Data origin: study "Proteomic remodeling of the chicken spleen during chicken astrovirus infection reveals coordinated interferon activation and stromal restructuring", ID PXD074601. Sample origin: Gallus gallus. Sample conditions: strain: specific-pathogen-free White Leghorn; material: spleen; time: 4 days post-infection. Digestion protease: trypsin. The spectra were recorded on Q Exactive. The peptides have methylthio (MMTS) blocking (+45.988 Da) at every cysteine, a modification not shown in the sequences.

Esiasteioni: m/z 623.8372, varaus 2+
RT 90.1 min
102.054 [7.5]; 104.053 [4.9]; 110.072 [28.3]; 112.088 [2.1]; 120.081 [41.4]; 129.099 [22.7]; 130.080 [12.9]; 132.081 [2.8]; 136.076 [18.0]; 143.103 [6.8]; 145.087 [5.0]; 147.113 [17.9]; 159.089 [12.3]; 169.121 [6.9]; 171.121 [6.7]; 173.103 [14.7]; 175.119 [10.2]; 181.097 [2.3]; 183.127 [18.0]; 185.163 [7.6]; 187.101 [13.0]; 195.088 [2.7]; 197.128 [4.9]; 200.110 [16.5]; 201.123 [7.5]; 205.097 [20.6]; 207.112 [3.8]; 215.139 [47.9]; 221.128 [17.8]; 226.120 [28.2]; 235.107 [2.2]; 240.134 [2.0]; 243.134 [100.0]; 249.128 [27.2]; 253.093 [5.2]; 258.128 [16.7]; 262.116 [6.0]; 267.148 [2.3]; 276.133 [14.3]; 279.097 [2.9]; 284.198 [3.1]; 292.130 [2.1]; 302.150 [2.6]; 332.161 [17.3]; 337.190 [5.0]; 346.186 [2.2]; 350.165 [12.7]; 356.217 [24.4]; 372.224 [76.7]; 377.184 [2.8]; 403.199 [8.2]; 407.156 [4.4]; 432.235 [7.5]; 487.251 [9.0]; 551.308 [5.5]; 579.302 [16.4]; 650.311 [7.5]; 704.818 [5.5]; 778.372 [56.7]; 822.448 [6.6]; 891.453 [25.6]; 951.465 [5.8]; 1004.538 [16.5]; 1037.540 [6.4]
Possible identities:
#1 IELLGAYDPQK	0.99
Modifications: none | Molecular formula: C57H91N13O18 | Backbone bonds with an ion: 7 of 10 | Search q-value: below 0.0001 | Protein's organism: Gallus gallus
Fragment matches: 102.054 -> imm(E) | 136.076 -> imm(Y) | 147.113 -> y1 | 207.112 -> int AY-CO | 215.139 -> a2 | 226.120 -> int PQ | 235.107 -> int AY | 243.134 -> b2 | 279.097 -> int YD | 284.198 -> int LLG | 292.130 -> int GAY | 356.217 -> b3 | 372.224 -> y3 | 407.156 -> int GAYD | 487.251 -> y4 | 650.311 -> y5 | 778.372 -> y7 | 891.453 -> y8 | 1004.538 -> y9